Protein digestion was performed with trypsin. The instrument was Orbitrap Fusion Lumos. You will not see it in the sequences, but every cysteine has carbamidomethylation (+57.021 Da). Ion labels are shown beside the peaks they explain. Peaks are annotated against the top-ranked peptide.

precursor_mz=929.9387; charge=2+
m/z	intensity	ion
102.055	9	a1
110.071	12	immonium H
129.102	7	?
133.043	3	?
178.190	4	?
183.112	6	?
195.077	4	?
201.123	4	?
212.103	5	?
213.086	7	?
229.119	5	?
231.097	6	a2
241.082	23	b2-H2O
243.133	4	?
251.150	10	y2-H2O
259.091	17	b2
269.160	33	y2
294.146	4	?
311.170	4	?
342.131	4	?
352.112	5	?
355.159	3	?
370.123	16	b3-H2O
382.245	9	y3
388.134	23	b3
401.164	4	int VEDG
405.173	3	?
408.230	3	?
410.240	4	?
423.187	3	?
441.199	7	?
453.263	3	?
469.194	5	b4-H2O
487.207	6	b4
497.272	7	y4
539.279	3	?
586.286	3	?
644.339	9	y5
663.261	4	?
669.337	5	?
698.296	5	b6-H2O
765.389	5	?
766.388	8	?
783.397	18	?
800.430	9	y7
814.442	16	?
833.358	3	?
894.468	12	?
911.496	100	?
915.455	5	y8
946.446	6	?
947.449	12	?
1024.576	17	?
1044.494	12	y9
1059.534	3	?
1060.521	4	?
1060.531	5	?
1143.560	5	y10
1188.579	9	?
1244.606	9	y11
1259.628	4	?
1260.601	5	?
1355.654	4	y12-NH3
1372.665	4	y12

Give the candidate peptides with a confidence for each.
EEEVQTVEDGVFDIHL (prob. 99%)

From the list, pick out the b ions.
b2, b3 and b4.

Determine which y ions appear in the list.
y2, y3, y4, y5, y7, y8, y9, y10, y11 and y12.

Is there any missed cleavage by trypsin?
None present.